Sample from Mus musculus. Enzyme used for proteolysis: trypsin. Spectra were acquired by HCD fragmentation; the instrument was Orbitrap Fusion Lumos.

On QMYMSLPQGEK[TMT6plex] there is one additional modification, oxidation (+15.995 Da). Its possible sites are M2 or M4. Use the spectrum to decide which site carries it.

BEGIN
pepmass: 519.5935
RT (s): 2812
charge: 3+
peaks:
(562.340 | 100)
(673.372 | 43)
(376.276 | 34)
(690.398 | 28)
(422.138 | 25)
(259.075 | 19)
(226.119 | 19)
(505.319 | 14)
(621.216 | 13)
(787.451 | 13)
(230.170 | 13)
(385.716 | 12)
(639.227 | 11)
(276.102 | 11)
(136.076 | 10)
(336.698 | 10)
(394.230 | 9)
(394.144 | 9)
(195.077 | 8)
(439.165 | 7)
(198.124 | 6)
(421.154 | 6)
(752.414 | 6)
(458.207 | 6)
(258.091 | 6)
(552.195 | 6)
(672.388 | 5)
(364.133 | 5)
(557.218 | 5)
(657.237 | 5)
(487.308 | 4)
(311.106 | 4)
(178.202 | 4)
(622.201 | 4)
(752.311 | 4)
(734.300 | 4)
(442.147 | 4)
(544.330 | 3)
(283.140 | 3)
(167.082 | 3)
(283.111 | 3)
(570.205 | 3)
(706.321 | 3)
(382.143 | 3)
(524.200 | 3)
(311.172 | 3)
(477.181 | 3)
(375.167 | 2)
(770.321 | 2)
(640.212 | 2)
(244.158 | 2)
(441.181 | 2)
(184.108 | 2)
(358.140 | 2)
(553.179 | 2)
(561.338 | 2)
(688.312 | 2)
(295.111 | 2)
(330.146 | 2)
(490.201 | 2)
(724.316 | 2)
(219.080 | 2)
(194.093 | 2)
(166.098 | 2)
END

The fragment evidence, b2 at 276.102 and b3 at 439.165, agrees with M2 but not with M4. The site is M2, that is, QM[Oxidation]YMSLPQGEK[TMT6plex].

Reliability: 99%
Assignments: [(136.076, "imm(Y)"), (198.124, "PQ-28 internal"), (219.080, "MS internal"), (226.119, "PQ internal"), (230.170, "cleaved tag"), (244.158, "y2-18^2+"), (258.091, "b2-18"), (259.075, "b2-17"), (276.102, "b2"), (283.111, "M[Oxidation]Y-28 internal"), (283.140, "PQG internal"), (295.111, "YM internal"), (311.106, "M[Oxidation]Y internal"), (336.698, "y4-18^2+"), (364.133, "YMS-18 internal"), (375.167, "b3-64"), (376.276, "y1"), (382.143, "YMS internal"), (385.716, "y5-17^2+"), (394.230, "y5^2+"), (421.154, "b3-18"), (422.138, "b3-17"), (439.165, "b3"), (442.147, "M[Oxidation]YM internal"), (487.308, "y2-18"), (505.319, "y2"), (544.330, "y3-18"), (552.195, "b4-18"), (553.179, "b4-17"), (562.340, "y3"), (570.205, "b4"), (639.227, "b5-18"), (640.212, "b5-17"), (657.237, "b5"), (672.388, "y4-18"), (673.372, "y4-17"), (690.398, "y4"), (706.321, "b6-64"), (752.311, "b6-18"), (770.321, "b6"), (787.451, "y5")]